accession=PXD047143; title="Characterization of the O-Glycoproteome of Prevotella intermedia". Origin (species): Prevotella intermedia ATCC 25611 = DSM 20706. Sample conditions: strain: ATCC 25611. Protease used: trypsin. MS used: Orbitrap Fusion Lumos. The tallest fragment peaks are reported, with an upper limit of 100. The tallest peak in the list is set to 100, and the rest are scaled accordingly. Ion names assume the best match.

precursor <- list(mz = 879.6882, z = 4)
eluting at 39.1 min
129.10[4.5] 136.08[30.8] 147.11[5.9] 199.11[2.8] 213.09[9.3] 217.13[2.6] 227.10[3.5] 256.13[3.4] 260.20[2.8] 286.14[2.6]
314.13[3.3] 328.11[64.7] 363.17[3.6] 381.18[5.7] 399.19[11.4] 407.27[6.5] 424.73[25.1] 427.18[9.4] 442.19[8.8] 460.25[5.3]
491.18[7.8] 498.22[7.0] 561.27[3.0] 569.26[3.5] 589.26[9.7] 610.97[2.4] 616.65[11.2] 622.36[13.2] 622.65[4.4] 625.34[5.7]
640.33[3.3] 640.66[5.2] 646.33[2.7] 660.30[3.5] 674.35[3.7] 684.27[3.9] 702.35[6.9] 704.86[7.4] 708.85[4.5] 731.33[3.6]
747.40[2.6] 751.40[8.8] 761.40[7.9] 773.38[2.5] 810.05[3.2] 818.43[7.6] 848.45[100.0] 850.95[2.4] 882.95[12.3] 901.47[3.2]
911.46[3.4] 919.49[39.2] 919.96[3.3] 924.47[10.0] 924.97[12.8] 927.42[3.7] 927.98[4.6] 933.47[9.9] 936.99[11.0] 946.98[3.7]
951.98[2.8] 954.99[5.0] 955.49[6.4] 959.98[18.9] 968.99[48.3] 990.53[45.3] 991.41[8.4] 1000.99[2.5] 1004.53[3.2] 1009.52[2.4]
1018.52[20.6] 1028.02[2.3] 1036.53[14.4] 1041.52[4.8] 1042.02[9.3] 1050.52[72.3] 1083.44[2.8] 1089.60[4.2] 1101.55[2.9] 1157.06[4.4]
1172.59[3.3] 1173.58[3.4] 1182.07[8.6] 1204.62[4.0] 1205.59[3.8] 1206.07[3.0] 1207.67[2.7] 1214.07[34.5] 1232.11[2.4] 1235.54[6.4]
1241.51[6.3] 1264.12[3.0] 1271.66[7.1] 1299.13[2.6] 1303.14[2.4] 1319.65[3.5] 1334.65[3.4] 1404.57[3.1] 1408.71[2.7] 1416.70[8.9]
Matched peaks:
y1	147.11
y2	260.20
y3	407.27
y5	622.36
y6	751.40
y7	848.45
y7²⁺	424.73
y8	919.49
y8²⁺	460.25
y9	990.53
y10	1089.60
y11	1204.62
y12	1319.65
y13	1416.70
y13²⁺	708.85
b5	625.34
b9	1101.55
b10	1172.59
b11	1271.66
b12	1408.71
b12²⁺	704.86
b13²⁺	761.40
b14²⁺	818.43
b15²⁺	882.95
b16²⁺	933.47
b16³⁺	622.65
b17²⁺	968.99
b17³⁺	646.33
b18²⁺	1050.52
b21²⁺	1214.07
b23²⁺	1299.13
b24²⁺	1334.65
y1-H2O	129.10
y8-H2O	901.47
b11-CH4SO	1207.67
b16-H2O²⁺	924.47
b16-NH3²⁺	924.97
b17-H2O²⁺	959.98
b18-H2O²⁺	1041.52
b18-NH3²⁺	1042.02
int. PE-CO	199.11
int. PD	213.09
int. PE	227.10
int. DVA	286.14
int. PES	314.13
int. PDD	328.11
int. SQF	363.17
int. PDDV	427.18
int. PESQ	442.19
int. YPDD	491.18
int. PDDVA	498.22
int. PDDVAA	569.26
int. PESQF	589.26
int. PESQFI	702.35
immonium Y	136.08
Plausible peptides:
1) KRQPDMVM[+15.9949]VAVHLNETAYPDDVAAPESQFIK: 0.75
2) KRQPDM[+15.9949]VMVAVHLNETAYPDDVAAPESQFIK: 0.25
Precursor neutral mass: 3514.724 Da
Looks chimeric with: IDRNETM[+15.9949]DPFYGTGNDIC[+57.0215]DDFK, 3+, precursor 880.37. Ions: y5 684.27, b8 991.41, y9 1083.44, b10 1235.54, y11 1241.51, y12 1404.57